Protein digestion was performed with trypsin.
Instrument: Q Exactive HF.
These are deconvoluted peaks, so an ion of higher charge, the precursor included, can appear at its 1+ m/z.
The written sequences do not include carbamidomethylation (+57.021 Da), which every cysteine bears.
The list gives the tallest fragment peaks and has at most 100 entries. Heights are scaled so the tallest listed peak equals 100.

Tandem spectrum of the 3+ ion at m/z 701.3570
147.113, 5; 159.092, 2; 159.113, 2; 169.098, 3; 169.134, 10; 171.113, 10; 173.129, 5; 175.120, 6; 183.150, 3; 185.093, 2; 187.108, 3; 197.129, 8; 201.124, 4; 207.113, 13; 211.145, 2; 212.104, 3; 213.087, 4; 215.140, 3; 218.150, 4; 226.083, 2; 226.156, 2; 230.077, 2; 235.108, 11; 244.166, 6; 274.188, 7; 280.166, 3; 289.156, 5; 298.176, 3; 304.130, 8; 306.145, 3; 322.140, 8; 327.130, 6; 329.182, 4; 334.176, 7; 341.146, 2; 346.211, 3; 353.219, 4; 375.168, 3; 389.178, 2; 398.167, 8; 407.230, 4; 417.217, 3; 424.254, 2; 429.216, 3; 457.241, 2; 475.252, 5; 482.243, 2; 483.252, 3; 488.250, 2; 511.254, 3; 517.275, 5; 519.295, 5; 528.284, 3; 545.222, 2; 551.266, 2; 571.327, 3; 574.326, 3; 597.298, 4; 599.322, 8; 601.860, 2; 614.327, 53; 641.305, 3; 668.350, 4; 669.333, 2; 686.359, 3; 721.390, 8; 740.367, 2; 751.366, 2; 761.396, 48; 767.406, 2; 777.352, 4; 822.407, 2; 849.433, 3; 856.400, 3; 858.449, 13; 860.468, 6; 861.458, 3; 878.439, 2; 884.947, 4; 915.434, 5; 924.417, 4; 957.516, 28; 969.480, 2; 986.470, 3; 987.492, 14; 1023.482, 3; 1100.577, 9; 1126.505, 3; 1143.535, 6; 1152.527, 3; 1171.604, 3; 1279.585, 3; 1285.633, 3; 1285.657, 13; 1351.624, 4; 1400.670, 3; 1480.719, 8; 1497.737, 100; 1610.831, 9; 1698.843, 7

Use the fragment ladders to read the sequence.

Precursor m/z 701.3570, charge 3+, neutral mass 2101.049 Da.

Start at 19.018 (water plus a proton) and follow the y series from the C-terminus:
y1 147.113: +128.095 = K
y2 218.150: +71.037 = A
y3 346.211: +128.061 = Q
y4 475.252: +129.041 = E
y5 574.326: +99.074 = V
y6 721.390: +147.064 = F
y7 858.449: +137.059 = H
y8 987.492: +129.043 = E
y9 1100.577: +113.085 = L/I
y10 1171.604: +71.027 = A
y11 1285.657: +114.053 = N
y13 1497.737: +212.080 = perhaps D + P (order unknown)
y14 1610.831: +113.094 = L/I
From the last y ion to the intact peptide (MH+): 491.23 = an unassigned stretch

In the b series, reading runs from the N-terminus and begins at a proton (1.007):
b2 171.113: +170.106 = perhaps A + V, or G + L/I (order unknown)
b3 334.176: +163.063 = Y

Given the precursor mass, the b ion at 334.176 and the y ion at 1610.831 break bonds that are 158.06 apart: perhaps A + S, or G + T (order unknown)

These singly charged ions give only part of the sequence: <170.106>Y<158.06>L<212.080>NALEHFVEQAK. Mass does not tell L from I, so L stands for either.

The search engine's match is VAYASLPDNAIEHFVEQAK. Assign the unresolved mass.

170.106 Da is VA, whose residues add up to 170.106.
158.06 Da is AS, whose residues add up to 158.069.
212.080 Da is PD, whose residues add up to 212.080.
Its calculated mass is 2101.048 Da, and the precursor gives 2101.049.

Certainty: 99%
What each peak is: 147.113 -> y(1); 218.150 -> y(2); 346.211 -> y(3); 475.252 -> y(4); 574.326 -> y(5); 721.390 -> y(6); 858.449 -> y(7); 987.492 -> y(8); 1100.577 -> y(9); 1171.604 -> y(10); 1285.657 -> y(11); 1497.737 -> y(13); 1610.831 -> y(14); 849.433 -> y(15) 2+; 884.947 -> y(16) 2+; 171.113 -> b(2); 334.176 -> b(3); 201.124 -> y(2)-NH3; 329.182 -> y(3)-NH3; 457.241 -> y(4)-H2O; 969.480 -> y(8)-H2O; 1480.719 -> y(13)-NH3; 740.367 -> y(13)-H2O 2+; 280.166 -> internal SLP-H2O; 298.176 -> internal SLP; 304.130 -> internal YAS-H2O; 306.145 -> internal AYA; 322.140 -> internal YAS; 327.130 -> internal PDN; 398.167 -> internal PDNA; 511.254 -> internal PDNAI